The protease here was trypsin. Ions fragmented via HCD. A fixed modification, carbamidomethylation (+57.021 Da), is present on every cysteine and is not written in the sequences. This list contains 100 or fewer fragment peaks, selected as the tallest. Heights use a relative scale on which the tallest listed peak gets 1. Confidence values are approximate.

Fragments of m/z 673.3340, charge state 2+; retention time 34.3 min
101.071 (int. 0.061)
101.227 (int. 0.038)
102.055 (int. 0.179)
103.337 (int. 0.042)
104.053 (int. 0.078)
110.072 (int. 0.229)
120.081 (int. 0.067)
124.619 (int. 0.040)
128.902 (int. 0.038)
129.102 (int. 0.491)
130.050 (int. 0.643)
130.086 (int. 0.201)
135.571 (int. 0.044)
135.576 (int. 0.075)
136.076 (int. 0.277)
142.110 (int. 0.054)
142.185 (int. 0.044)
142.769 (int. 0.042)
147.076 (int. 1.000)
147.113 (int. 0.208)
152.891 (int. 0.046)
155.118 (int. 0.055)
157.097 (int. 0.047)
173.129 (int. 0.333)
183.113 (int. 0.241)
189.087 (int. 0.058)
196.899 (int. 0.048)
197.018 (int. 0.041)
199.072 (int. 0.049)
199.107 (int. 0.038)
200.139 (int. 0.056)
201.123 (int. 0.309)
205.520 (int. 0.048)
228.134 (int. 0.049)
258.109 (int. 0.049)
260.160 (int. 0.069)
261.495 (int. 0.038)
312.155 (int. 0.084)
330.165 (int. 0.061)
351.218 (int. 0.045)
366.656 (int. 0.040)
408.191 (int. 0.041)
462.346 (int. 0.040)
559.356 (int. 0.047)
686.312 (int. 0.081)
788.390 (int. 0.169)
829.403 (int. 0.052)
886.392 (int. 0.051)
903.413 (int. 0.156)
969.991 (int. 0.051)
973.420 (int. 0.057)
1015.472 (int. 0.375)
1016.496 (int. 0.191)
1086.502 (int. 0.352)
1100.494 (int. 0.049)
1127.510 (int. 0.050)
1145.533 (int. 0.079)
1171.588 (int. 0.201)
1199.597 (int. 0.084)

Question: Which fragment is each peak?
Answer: {"147.08": "y(1)", "260.16": "y(2)", "788.39": "y(7)", "903.41": "y(8)", "1016.50": "y(9)", "1145.53": "y(10)", "201.12": "b(2)", "330.17": "b(3)", "829.40": "b(7)", "1015.47": "b(9)", "1086.50": "b(10)", "1199.60": "b(11)", "130.05": "y(1)-NH3", "886.39": "y(8)-NH3", "183.11": "b(2)-H2O", "312.16": "b(3)-H2O", "173.13": "a(2)", "1171.59": "a(11)", "258.11": "internal ADA", "101.07": "immonium Q", "102.06": "immonium E"}

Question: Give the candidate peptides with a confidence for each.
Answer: LSELDDRADALQ
Match confidence: 99%

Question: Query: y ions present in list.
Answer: y1, y2, y7, y8, y9 and y10.

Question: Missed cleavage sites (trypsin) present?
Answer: The sequence shows 1: after R7.